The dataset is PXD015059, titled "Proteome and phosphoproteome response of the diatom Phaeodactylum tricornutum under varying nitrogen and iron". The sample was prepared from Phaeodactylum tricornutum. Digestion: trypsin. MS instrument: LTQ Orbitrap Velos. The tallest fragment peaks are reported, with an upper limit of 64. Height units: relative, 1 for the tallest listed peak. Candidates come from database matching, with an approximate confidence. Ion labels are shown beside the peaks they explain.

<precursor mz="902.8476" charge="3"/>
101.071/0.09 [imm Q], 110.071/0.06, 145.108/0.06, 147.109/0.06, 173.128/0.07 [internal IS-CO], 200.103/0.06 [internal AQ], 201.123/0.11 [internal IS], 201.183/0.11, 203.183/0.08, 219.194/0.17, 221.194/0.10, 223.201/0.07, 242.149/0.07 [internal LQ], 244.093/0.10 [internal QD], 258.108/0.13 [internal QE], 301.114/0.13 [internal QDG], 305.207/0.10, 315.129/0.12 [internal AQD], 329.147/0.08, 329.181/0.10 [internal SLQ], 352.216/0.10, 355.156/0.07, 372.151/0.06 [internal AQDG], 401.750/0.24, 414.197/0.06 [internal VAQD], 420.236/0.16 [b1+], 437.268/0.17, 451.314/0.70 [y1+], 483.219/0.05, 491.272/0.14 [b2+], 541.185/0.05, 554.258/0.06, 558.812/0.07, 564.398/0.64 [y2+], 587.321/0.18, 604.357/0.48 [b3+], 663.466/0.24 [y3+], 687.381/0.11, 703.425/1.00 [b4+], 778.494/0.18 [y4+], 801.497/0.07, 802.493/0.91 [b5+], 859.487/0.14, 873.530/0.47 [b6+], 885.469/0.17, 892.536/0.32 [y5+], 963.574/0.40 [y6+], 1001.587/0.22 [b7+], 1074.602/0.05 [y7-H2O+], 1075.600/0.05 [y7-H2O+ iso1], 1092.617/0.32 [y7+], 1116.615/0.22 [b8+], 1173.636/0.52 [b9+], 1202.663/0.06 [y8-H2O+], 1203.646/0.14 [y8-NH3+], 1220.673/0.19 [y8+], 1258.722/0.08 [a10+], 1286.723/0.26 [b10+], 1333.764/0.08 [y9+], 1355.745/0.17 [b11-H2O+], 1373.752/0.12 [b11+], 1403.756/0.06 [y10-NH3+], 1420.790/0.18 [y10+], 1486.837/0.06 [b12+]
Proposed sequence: (itraq8)-DALVVAQDGISLQEANDVLK(itraq8)
Probability: 99%
Mods: an iTRAQ 8-plex tag on the N-terminus and an iTRAQ 8-plex tag on K20; Elemental formula: C104[13C]14H200N30[15N]2O39; Calculated monoisotopic mass: 2705.5061 Da; Precursor error: +5.5 ppm; Backbone bonds with an ion: 19 of 19; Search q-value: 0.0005; From protein: CBS domain-containing protein (PTTT1_LOCUS1712, A0A8J9TCN4); Location: 145-164; Protein's organism: Phaeodactylum tricornutum; Order not fixed by the main ion series: none